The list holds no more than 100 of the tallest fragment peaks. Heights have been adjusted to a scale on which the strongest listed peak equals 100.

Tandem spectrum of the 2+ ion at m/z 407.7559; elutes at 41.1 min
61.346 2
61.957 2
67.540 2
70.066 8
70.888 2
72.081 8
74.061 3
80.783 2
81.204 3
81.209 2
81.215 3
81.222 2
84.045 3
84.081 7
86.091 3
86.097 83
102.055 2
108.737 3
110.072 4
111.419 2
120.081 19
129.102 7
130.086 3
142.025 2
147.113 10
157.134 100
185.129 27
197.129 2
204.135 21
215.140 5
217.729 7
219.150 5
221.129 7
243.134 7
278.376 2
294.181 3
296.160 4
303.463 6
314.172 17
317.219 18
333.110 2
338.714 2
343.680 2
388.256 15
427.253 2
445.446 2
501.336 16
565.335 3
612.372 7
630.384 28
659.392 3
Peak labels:
147.11: y1
204.14: y2
317.22: y3
388.26: y4
501.34: y5
630.38: y6
185.13: b2
314.17: b3
427.25: b4
129.10: y1-H2O
130.09: y1-NH3
612.37: y6-H2O
296.16: b3-H2O
157.13: a2
215.14: internal IE-CO
243.13: internal IE
84.05: imm(E-H2O)
84.08: imm(K-NH3)
86.10: imm(L/I)
102.06: imm(E)
Proposed peptide: AIELALGK (confidence 99%)
Elemental formula: C37H67N9O11
Calculated mass: 813.4960 Da
Cleavages seen: 6 of 7
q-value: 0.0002
Order taken from the database: A1-I2

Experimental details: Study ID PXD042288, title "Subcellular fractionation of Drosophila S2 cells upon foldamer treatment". Sample source (organism): Drosophila melanogaster. Conditions of this sample: material: cultured cells; medium: Schneider's Drosophila medium; time: 48 h. Protein digestion was performed with trypsin. Mass spectrometer Q Exactive HF, fragmentation HCD.